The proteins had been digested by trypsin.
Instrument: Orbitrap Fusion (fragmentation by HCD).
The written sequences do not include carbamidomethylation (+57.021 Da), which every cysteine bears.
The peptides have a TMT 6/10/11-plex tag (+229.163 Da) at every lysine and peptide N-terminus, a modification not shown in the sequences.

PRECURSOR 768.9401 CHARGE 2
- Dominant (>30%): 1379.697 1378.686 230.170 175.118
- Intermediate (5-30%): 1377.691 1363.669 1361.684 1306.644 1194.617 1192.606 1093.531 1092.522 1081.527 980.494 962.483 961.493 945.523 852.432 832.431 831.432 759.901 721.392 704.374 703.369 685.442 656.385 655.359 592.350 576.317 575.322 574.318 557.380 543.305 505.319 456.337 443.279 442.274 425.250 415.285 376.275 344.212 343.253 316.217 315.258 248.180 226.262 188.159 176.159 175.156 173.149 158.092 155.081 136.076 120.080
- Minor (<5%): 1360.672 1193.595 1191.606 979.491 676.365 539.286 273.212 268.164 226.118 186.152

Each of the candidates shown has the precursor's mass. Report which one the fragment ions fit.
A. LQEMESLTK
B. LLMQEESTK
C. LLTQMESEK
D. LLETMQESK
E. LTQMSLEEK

LLTQMESEK (C). The b and y ion matches total 3 for A, 5 for B, 13 for C, 7 for D and 4 for E.

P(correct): 99%
Fragment assignments: cleaved tag = 230.170, b1 = 343.253, y1 = 376.275, b2 = 456.337, y4-NH3 = 704.374, a1 = 315.258, y6 = 980.494, y3 = 592.350, y7 = 1081.527, y4 = 721.392, y8 = 1194.617, y3-NH3 = 575.322, b4 = 685.442, y5 = 852.432, y6-H2O = 962.483, b6 = 945.523, b3 = 557.380, y2 = 505.319